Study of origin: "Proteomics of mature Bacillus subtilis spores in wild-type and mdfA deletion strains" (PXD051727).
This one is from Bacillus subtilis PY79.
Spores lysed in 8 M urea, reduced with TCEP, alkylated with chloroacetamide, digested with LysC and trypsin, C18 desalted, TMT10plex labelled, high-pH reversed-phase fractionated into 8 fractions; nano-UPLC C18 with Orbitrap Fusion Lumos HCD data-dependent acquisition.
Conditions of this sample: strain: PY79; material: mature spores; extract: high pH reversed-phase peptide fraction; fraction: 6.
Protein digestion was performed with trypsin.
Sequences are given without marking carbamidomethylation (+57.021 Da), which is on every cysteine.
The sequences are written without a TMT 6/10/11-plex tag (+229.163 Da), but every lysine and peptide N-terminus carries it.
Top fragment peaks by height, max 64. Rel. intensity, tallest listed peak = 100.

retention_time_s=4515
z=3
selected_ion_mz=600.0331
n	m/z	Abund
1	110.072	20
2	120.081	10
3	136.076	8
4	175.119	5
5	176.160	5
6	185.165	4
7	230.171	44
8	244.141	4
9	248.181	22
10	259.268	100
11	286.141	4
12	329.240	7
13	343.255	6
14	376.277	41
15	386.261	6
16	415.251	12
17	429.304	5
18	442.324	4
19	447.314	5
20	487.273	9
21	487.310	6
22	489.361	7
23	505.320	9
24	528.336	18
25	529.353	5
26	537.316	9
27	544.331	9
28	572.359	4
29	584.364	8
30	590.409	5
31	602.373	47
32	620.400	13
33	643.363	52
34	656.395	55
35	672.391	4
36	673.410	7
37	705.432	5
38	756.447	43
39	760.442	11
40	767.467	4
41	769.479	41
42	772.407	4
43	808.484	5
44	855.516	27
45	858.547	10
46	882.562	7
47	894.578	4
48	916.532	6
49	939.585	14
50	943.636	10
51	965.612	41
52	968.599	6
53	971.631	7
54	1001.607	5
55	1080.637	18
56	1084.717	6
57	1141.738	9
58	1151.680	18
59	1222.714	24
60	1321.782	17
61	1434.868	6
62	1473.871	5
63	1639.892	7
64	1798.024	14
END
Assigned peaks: y1 = 376.277 | y2 = 505.320 | y3 = 602.373 | y4 = 673.410 | y5 = 760.442 | y7 = 916.532 | b2 = 415.251 | b3 = 528.336 | b4 = 656.395 | b5 = 769.479 | b6 = 882.562 | b7 = 939.585 | y2-H2O = 487.310 | y3-H2O = 584.364 | intact tag = 230.171
Match: NALQLIGVSAPEK - very high, 99%
PTMs: only the fixed ones | Chemical formula: C75[13C]8H142N18[15N]2O23 | Monoisotopic mass: 1797.0766 Da | Error: +0.5 ppm | Share of listed intensity explained: 34% | Cleavages seen: 11 of 12 | Termini: one end was not made by the enzyme